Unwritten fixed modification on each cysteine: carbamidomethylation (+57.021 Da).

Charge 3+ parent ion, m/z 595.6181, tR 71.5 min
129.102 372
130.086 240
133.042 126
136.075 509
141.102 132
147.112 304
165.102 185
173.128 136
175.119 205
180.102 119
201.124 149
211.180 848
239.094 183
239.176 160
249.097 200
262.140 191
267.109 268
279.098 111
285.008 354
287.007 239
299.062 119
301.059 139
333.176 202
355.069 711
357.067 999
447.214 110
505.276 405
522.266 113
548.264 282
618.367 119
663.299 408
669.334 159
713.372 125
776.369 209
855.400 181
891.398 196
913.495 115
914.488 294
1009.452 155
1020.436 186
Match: [+26.0157]-VIEHIM[+15.9949]EDLDTNADK [0.85]
Precursor error: +1.5 ppm
Share of listed intensity explained: 43%
Bonds covered: 12 of 14
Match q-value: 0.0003
Species: Homo sapiens
Precursor neutral mass: 1783.832 Da
Identified fragments:
- y1, 147.112
- y2, 262.140
- y3, 333.176
- y4, 447.214
- y5, 548.264
- y6, 663.299
- y7, 776.369
- y8, 891.398
- y9, 1020.436
- b2, 239.176
- b4, 505.276
- b5, 618.367
- b8, 1009.452
- y1-H2O, 129.102
- y1-NH3, 130.086
- a2, 211.180

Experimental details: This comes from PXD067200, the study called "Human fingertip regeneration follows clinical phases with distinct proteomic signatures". Species sampled: Homo sapiens. Sample details: material: wound fluid; clinical group: fingertip amputation wound; treatment: silicone finger cap. Proteins were subjected to digestion with trypsin. Source instrument: Q Exactive HF.